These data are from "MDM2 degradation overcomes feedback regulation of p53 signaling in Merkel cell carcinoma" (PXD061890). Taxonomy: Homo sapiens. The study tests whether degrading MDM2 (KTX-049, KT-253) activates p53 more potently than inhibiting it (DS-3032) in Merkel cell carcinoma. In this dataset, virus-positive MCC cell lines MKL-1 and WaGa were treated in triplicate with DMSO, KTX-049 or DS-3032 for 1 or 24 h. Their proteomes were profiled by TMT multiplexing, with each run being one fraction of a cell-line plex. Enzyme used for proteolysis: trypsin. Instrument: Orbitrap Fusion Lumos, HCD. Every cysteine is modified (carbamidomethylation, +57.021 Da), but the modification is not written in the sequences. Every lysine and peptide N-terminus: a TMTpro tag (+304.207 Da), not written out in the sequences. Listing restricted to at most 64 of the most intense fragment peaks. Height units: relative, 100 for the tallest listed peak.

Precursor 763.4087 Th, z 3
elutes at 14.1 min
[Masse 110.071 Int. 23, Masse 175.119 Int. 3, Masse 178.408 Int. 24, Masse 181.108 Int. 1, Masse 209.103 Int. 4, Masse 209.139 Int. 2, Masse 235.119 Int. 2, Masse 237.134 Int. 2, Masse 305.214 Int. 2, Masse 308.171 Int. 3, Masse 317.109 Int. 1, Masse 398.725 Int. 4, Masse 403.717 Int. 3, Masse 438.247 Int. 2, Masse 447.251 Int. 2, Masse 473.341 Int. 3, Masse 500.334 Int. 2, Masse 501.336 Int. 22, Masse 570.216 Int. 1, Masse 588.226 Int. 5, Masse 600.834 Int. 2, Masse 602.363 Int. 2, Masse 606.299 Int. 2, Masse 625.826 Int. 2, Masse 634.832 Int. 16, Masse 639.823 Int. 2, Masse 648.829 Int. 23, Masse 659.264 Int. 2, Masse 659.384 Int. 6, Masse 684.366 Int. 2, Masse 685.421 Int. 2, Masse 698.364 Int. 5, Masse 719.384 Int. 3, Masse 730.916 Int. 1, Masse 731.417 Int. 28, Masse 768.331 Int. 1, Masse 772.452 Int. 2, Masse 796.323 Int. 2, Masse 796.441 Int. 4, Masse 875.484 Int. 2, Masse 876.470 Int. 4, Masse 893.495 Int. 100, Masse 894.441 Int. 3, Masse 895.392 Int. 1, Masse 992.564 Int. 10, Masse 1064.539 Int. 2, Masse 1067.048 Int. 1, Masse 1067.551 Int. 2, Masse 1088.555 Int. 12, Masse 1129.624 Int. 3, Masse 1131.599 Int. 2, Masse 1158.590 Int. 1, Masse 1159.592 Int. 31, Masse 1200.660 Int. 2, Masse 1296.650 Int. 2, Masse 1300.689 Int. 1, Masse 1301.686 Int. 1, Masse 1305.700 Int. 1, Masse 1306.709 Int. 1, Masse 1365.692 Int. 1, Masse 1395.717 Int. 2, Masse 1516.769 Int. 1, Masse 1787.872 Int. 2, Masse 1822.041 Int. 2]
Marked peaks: 175.119 (y1); 602.363 (y5); 659.384 (y6); 796.441 (y7); 398.725 (y7²⁺); 893.495 (y8); 447.251 (y8²⁺); 992.564 (y9); 1129.624 (y10); 1200.660 (y11); 600.834 (y11²⁺); 1516.769 (y15); 1787.872 (y18); 894.441 (y18²⁺); 501.336 (b2); 685.421 (b4); 772.452 (b5); 1088.555 (b9); 1159.592 (b10); 1296.650 (b11); 648.829 (b11²⁺); 1395.717 (b12); 698.364 (b12²⁺); 875.484 (y8-H2O); 876.470 (y8-NH3); 438.247 (y8-H2O²⁺); 639.823 (b11-H2O²⁺); 473.341 (a2); 1131.599 (a10); 181.108 (internal-AH-CO); 209.103 (internal-AH); 209.139 (internal-HV-CO); 235.119 (internal-PH); 237.134 (internal-HV); 308.171 (internal-AHV); 317.109 (internal-SGGD); 606.299 (internal-PHGSQV); 110.071 (immonium H); 305.214 (whole tag)
Match: PVPSSSGGDAHVPHGSQVIR 99%
PTMs: only the fixed ones
Molecular formula: C92[13C]7H159N29[15N]2O31
Organism: Homo sapiens
Precursor neutral mass: 2287.204 Da